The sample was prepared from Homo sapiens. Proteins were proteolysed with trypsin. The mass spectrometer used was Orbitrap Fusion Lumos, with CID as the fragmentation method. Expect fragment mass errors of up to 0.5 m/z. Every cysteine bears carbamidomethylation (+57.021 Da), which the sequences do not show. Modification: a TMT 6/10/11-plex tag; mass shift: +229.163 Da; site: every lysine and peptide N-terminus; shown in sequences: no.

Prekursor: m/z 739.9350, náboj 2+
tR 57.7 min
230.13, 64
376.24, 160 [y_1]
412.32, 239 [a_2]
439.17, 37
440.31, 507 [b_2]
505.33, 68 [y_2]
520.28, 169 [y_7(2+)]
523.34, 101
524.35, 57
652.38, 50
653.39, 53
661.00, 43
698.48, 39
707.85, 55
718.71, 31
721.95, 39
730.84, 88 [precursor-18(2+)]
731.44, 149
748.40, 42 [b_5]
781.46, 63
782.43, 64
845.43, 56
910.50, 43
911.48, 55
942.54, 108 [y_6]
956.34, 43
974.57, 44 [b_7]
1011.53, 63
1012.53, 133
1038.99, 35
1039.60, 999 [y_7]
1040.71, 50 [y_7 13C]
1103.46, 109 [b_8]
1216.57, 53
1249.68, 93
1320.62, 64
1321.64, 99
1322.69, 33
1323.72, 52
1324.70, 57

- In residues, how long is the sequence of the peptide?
  A total of 9 residues.

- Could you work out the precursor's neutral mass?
  1477.855 Da, which is the difference m/z − 1.00728 multiplied by 2.

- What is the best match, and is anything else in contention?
  PLPPNPEEK
Conf.: 99%

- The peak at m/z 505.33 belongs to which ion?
  Peak at m/z 505.33, assigned y_2: the last 2 residues (EK), charge 1+.